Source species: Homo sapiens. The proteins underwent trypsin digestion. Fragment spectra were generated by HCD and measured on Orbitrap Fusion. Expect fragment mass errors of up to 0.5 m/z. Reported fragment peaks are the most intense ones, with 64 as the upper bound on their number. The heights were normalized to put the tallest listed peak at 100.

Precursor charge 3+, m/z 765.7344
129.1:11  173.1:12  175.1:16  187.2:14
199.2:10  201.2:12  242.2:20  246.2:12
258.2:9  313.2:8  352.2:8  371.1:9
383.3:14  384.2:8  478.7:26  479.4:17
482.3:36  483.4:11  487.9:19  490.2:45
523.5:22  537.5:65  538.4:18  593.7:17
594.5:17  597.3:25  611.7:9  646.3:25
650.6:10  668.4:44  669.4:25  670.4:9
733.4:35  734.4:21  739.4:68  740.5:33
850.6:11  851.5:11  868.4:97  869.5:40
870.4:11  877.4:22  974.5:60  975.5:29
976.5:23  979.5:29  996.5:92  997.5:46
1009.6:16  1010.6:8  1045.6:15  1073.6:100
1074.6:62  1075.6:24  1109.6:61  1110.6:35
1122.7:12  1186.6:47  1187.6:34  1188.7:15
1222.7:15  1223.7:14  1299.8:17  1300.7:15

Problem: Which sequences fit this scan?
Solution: RTM(ox)IQSPSGVILQEAADVHAR (firm, 99%)

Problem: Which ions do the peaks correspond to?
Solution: 175.1 y(1) | 246.2 y(2) | 383.3 y(3) | 482.3 y(4) | 597.3 y(5) | 668.4 y(6) | 739.4 y(7) | 868.4 y(8) | 996.5 y(9) | 1109.6 y(10) | 1222.7 y(11) | 611.7 y(11)^2 | 258.2 b(2) | 646.3 b(5) | 974.5 b(9) | 487.9 b(9)^2 | 1073.6 b(10) | 537.5 b(10)^2 | 1186.6 b(11) | 1299.8 b(12) | 650.6 b(12)^2 | 851.5 y(8)-NH3 | 979.5 y(9)-NH3 | 129.1 a(1) | 593.7 b(11)^2 or y(17)^3 | 733.4 b(6) or y(14)^2 | 483.4 y(4) M+1 | 669.4 y(6) M+1 | 740.5 y(7) M+1 | 869.5 y(8) M+1 | 975.5 b(9) M+1 | 997.5 y(9) M+1 | 1074.6 b(10) M+1 | 1110.6 y(10) M+1 | 1187.6 b(11) M+1 | 1223.7 y(11) M+1 | 1300.7 b(12) M+1